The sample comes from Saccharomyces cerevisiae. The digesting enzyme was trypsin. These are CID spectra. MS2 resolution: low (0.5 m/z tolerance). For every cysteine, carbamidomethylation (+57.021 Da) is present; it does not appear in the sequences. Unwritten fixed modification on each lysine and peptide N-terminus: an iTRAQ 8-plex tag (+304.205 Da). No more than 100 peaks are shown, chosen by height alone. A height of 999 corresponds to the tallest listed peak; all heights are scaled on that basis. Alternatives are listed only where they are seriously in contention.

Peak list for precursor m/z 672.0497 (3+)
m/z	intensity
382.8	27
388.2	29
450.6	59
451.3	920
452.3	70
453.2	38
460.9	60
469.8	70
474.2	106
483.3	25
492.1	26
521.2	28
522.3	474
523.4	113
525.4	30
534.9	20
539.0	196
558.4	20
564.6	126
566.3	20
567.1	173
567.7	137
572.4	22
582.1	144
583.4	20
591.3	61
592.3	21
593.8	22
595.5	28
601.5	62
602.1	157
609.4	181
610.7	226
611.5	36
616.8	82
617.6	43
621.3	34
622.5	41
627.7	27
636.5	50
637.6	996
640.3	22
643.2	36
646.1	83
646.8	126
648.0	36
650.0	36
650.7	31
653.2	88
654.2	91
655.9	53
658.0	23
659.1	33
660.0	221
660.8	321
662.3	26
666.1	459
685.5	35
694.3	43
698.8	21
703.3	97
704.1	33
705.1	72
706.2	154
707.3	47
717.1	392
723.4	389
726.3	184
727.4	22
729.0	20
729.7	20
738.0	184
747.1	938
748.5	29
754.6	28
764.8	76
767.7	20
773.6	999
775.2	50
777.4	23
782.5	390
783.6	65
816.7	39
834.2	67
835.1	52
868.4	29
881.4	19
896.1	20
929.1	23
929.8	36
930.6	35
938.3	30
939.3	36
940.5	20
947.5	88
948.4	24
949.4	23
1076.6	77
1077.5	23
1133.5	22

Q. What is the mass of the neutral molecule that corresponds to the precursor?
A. Mass (neutral) 2013.127 Da, computed as (m/z − 1.00728) × 3.

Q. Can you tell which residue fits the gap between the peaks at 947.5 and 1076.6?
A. The gap comes to 129.1. The residue that fits is glutamate (E), residue mass 129.0.

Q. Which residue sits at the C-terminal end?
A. Lysine, symbol K.

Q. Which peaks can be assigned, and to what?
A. {"451.3": "y1", "522.3": "y2", "609.4": "y3", "723.4": "y4", "881.4": "y6", "947.5": "b6", "1076.6": "b7", "539.0": "b7(2+)", "567.7": "b8(2+)", "610.7": "b9(2+)", "747.1": "b12(2+)", "782.5": "b13(2+)", "637.6": "b10-H2O(2+)", "738.0": "b12-H2O(2+)", "773.6": "b13-H2O(2+)", "666.1": "parent-H2O(3+)", "452.3": "y1 iso1", "523.4": "y2 iso1", "948.4": "b6 iso1", "1077.5": "b7 iso1"}

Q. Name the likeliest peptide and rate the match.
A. SSIIEIEGSANSAK
Estimated probability: 99%
Also possible: none in contention

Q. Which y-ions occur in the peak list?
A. y1, y2, y3, y4 and y6.